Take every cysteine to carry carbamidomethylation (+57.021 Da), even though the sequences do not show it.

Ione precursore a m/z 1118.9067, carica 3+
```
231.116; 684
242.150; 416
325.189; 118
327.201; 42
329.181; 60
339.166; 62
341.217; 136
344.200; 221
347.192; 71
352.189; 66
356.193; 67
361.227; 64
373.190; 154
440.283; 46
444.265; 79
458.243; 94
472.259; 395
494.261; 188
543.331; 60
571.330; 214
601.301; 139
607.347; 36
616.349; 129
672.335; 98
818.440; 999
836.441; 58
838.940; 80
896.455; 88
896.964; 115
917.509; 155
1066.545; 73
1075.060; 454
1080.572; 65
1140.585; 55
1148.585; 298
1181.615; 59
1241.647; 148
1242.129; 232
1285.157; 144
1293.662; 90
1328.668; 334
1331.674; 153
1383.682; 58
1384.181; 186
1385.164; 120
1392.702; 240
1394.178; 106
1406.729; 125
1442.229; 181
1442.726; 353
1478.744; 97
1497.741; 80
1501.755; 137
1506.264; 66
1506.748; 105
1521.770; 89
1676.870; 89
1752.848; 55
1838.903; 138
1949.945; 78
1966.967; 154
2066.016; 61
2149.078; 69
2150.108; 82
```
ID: VMIQVQSSWFPFIDRNPQTYVPNIFEAK 99%
PTMs: none | Formula: C157H232N38O42S | Calculated mass: 3353.6907 Da | Precursor error: +2.3 ppm | Matched intensity: 77% | Cleavages seen: 19 of 27 | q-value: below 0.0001 | Protein: Hydrolase, CocE/NonD family (MXAN_3810, Q1D5T1) | Species: Myxococcus xanthus | Order not fixed by the main ion series: V1-M2, P11-I13, R15-N16, P17-Q18, P22-N23, E26-K28
Assignments: {"y(3)": 347.192, "y(4)": 494.261, "y(5)": 607.347, "y(7)": 818.440, "y(8)": 917.509, "y(9)": 1080.572, "y(10)": 1181.615, "y(12)": 1406.729, "y(14)": 1676.870, "y(14)^2": 838.940, "y(15)^2": 896.455, "y(18)^2": 1075.060, "y(19)^2": 1148.585, "y(20)^2": 1241.647, "y(21)^2": 1285.157, "y(22)^2": 1328.668, "y(23)^2": 1392.702, "y(24)^2": 1442.229, "y(25)^2": 1506.264, "b(2)": 231.116, "b(3)": 344.200, "b(4)": 472.259, "b(5)": 571.330, "y(3)-H2O": 329.181, "y(6)-H2O^2": 352.189, "y(18)-NH3^2": 1066.545, "y(23)-H2O^2": 1383.682, "y(23)-NH3^2": 1384.181, "y(25)-NH3^2": 1497.741, "a(4)": 444.265, "a(5)": 543.331, "internal-IQ": 242.150, "internal-PNI": 325.189, "internal-IQV": 341.217, "internal-QVQ": 356.193, "internal-MIQ": 373.190, "internal-PNIFE": 601.301, "internal-PNIFEA": 672.335, "y(15)^2 M+1": 896.964, "y(24)^2 M+1": 1442.726}

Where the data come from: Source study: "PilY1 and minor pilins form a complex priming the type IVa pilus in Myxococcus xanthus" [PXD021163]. Sampled organism(s): Myxococcus xanthus DK 1622. Recorded for this sample: strain: DK1622 derivative. Peptides were produced with trypsin as the protease. Instrument for these spectra: Q Exactive.